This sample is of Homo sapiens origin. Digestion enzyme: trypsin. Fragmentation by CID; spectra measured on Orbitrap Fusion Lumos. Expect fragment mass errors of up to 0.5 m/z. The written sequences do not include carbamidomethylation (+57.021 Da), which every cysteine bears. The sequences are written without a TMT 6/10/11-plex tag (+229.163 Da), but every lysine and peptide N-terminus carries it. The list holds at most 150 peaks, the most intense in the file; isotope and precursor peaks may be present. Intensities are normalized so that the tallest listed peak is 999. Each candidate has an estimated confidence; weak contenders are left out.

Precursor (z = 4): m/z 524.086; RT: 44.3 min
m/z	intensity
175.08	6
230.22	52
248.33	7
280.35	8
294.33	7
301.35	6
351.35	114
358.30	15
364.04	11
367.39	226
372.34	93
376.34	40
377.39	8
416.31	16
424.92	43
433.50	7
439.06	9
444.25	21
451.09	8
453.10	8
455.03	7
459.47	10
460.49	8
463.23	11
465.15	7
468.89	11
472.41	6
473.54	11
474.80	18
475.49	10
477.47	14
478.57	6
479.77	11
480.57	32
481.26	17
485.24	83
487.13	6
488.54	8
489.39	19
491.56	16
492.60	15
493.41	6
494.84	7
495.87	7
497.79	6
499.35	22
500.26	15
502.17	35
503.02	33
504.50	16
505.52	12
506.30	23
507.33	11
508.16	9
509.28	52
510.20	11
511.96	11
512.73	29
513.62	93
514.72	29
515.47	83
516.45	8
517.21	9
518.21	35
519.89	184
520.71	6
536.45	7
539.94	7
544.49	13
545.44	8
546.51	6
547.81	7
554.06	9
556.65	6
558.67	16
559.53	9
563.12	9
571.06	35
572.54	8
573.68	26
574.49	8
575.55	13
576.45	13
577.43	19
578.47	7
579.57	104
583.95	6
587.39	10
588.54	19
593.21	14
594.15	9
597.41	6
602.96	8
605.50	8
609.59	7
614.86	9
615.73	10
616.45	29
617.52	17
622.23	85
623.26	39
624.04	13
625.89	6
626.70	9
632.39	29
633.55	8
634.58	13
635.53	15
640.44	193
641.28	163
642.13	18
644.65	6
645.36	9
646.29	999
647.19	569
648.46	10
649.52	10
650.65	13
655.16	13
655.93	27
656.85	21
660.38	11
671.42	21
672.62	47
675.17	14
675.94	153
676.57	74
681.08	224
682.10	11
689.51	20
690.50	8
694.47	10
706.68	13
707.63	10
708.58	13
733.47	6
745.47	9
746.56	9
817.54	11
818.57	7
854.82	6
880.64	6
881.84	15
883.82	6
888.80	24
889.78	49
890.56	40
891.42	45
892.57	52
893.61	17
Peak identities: y1 = 376.34 | y3^2 = 424.92 | y5^2 = 571.06 | y7^2 = 675.94 | b2^2 = 372.34 | b7^2 = 681.08 | precursor-H2O^4 = 519.89 | y1 13C = 377.39
Assignment: KRPIYEDKK (98%)
Modifications: only the fixed ones | Formula: C85[13C]16H169N19[15N]4O23 | Matched intensity: 14% | Backbone bonds with an ion: 5 of 8 | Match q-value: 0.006 | Taxon: Homo sapiens | Neutral mass: 2092.315 Da